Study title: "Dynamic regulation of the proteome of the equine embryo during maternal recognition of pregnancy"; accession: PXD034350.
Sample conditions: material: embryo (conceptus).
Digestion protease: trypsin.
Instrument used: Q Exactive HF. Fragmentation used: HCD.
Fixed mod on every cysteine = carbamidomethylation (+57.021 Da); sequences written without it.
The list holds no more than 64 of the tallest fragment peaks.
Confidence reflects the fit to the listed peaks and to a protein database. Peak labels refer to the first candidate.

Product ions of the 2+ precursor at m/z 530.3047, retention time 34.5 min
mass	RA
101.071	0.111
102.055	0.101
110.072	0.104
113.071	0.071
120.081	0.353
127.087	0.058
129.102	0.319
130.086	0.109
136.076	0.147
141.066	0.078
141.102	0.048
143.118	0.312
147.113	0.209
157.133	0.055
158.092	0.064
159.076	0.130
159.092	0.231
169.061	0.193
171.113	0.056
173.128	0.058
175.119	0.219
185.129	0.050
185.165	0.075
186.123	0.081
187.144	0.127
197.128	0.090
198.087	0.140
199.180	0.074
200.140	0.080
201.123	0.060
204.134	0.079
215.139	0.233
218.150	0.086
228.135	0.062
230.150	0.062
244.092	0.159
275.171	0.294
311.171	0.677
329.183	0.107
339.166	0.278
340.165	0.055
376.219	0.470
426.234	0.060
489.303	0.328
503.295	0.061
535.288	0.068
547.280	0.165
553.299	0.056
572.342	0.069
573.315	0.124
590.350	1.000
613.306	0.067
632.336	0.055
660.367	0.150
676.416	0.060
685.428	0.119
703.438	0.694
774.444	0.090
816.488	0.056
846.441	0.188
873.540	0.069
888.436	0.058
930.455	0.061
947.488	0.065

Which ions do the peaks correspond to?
{"102.055": "a1", "129.102": "y1-H2O", "130.086": "y1-NH3", "143.118": "int GL-CO", "147.113": "y1", "159.076": "a2", "169.061": "b2-H2O", "171.113": "int GL", "200.140": "y2-H2O", "201.123": "y2-NH3", "218.150": "y2", "228.135": "int GGL", "244.092": "b3", "275.171": "y3", "339.166": "b4-H2O", "376.219": "y4", "489.303": "y5", "553.299": "b6-H2O", "572.342": "y6-H2O", "590.350": "y6", "685.428": "y7-H2O", "703.438": "y7", "873.540": "y9"}

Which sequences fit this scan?
EGGLLTLTGAK (almost certain)
Further peaks fit a co-eluting peptide: ITWLAETAR (2+, m/z 530.79): y1 175.119, b2 215.139, y5 547.280, y6 660.367, y7 846.441, y8 947.488